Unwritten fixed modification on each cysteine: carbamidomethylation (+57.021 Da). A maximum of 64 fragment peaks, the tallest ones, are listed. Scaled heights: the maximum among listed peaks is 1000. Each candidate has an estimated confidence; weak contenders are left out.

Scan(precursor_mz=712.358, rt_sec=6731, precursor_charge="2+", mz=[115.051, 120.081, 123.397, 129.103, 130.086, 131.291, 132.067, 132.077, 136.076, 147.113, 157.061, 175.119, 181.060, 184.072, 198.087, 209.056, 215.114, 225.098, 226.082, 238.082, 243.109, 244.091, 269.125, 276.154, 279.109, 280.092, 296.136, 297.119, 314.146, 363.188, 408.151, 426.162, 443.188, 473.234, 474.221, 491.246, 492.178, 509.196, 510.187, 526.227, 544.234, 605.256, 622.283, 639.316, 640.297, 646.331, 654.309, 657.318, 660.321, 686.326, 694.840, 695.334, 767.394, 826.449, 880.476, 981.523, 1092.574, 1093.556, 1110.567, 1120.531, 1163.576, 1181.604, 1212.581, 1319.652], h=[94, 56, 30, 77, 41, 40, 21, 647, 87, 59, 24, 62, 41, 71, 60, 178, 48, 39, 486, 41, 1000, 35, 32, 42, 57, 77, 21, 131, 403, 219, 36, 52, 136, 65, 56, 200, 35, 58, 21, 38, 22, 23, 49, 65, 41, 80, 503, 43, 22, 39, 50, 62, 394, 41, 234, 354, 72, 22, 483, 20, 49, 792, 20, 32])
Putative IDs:
  NQAETLIYQSEK (almost certain, 99%)
Modifications: none
Molecular formula: C61H98N16O23
Neutral mass: 1422.701 Da
Order taken from the database: N1-Q2
Fragment annotation: {"y1-H2O": 129.103, "y1-NH3": 130.086, "imm. Y": 136.076, "y1": 147.113, "a2": 215.114, "b2-H2O": 225.098, "b2-NH3": 226.082, "b2": 243.109, "y2": 276.154, "b3-H2O": 296.136, "b3-NH3": 297.119, "b3": 314.146, "y3": 363.188, "b4-NH3": 426.162, "b4": 443.188, "y4-H2O": 473.234, "y4-NH3": 474.221, "y4": 491.246, "b5-H2O": 526.227, "b5": 544.234, "b6-NH3": 640.297, "y11-H2O^2+": 646.331, "y5": 654.309, "b6": 657.318, "y6": 767.394, "y7": 880.476, "y8": 981.523, "y9": 1110.567, "y10": 1181.604}

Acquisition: The digest was prepared with trypsin. Spectra from Q Exactive, fragmentation method HCD.